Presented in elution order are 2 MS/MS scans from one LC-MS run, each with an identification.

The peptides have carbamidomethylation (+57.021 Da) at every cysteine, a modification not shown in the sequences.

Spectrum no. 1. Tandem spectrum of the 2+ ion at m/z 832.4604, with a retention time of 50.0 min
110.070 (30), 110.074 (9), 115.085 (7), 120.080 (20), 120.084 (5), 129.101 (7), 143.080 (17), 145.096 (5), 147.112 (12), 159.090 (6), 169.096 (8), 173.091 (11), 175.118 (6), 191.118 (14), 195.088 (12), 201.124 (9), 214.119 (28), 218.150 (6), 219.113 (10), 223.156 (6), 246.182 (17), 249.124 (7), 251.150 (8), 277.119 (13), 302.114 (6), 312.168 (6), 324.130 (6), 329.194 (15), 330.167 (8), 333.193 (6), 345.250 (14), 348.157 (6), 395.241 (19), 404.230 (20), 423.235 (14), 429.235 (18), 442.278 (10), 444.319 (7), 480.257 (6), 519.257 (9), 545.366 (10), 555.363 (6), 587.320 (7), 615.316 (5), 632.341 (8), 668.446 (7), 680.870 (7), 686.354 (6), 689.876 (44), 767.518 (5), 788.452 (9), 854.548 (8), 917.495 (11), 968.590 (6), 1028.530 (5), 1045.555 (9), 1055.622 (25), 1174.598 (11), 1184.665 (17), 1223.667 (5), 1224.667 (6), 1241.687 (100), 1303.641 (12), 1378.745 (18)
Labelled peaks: {"imm H": 110.07, "a2": 145.10, "b2": 173.09, "y1": 175.12, "internal HG": 195.09, "internal LH-CO": 223.16, "internal LH": 251.15, "y3-NH3": 312.17, "internal HGE": 324.13, "y3": 329.19, "a4": 395.24, "b4": 423.24, "y4": 442.28, "b5": 480.26, "y5": 555.36, "y6": 668.45, "y13-H2O^2": 680.87, "y13^2": 689.88, "y7": 767.52, "y8": 854.55, "y9": 968.59, "y10": 1055.62, "y11": 1184.67, "y12-H2O": 1223.67, "y12-NH3": 1224.67, "y12": 1241.69, "y13": 1378.75}
Call: TALHGESNSVLIIGPR (confidence 0.99)

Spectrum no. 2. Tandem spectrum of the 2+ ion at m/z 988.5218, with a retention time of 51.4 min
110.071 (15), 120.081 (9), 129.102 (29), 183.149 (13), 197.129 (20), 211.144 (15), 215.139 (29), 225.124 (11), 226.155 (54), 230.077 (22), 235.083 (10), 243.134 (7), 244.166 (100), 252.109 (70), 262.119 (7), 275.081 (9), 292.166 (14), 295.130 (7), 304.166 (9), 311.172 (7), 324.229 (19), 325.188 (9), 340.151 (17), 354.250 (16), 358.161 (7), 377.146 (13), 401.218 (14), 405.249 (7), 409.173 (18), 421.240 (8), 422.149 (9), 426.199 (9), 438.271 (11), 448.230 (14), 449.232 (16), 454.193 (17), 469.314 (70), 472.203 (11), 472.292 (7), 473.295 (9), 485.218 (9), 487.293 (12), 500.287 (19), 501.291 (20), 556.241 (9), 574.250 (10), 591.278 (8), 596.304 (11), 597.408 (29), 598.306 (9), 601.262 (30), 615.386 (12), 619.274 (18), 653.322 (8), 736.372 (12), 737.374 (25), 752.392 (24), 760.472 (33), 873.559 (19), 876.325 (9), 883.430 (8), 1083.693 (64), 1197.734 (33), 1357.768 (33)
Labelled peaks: {"imm F": 120.08, "y1-H2O": 129.10, "internal PI-CO": 183.15, "internal PI": 211.14, "a2": 215.14, "b2-H2O": 225.12, "y2-H2O": 226.16, "internal DN": 230.08, "b2": 243.13, "y2": 244.17, "internal NF": 262.12, "internal CN": 275.08, "internal YK": 292.17, "internal PII": 324.23, "internal NPI": 325.19, "b3-H2O": 340.15, "y3-H2O": 354.25, "b3": 358.16, "internal DNF": 377.15, "internal IYK": 405.25, "internal NFC": 422.15, "internal NPII": 438.27, "b4-H2O": 454.19, "y4": 469.31, "b4": 472.20, "internal CNPI": 485.22, "internal PIIY": 487.29, "a5": 591.28, "y5": 597.41, "b5-H2O": 601.26, "internal PIIYK": 615.39, "b5": 619.27, "y6": 760.47, "y7": 873.56, "b7-NH3": 876.33, "y9": 1083.69, "y10": 1197.73, "y11": 1357.77}
Call: ELDNFCNPIIYKPKPK (confidence 0.99)

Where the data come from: This one is from Homo sapiens. Proteolytic enzyme: trypsin. The spectra were recorded with HCD fragmentation.